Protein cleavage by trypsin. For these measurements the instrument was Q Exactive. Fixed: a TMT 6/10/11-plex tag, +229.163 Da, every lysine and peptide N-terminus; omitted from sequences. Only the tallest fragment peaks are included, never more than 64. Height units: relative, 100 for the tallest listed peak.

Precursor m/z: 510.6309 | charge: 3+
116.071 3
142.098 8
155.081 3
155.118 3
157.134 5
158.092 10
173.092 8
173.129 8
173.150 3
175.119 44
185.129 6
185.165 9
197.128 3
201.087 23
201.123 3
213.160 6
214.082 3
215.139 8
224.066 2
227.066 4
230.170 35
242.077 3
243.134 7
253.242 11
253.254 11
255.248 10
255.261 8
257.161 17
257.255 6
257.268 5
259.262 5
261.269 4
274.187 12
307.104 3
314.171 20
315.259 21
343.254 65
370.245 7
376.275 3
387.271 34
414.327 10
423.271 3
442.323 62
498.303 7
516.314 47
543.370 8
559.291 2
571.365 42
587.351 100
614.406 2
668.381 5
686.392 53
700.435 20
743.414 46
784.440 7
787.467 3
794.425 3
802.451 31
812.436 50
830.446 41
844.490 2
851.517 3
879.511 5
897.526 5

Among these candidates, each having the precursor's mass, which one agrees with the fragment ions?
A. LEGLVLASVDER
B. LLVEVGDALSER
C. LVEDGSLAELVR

Candidate C: LVEDGSLAELVR. Series b and y, matched ions: 2 for A, 2 for B and 14 for C.

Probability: 99%
Annotated peaks: 175.119 is y_1 +R | 274.187 is y_2 +V | 387.271 is y_3 +L | 516.314 is y_4 +E | 587.351 is y_5 +A | 700.435 is y_6 +L | 787.467 is y_7 +S | 844.490 is y_8 +G | 343.254 is b_1 +L | 442.323 is b_2 +V | 571.365 is b_3 +E | 686.392 is b_4 +D | 743.414 is b_5 +G | 830.446 is b_6 +S | 158.092 is y_1-17 | 257.161 is y_2-17 | 370.245 is y_3-17 | 498.303 is y_4-18 | 668.381 is b_4-18 | 812.436 is b_6-18 | 315.259 is a_1 | 414.327 is a_2 | 543.370 is a_3 | 802.451 is a_6 | 157.134 is internal-LA-28 | 173.092 is internal-AE-28 | 173.129 is internal-SL-28 | 185.129 is internal-LA | 185.165 is internal-LV-28 | 201.087 is internal-AE | 201.123 is internal-SL | 213.160 is internal-LV | 215.139 is internal-EL-28 | 243.134 is internal-EL | 314.171 is internal-LAE | 230.170 is whole tag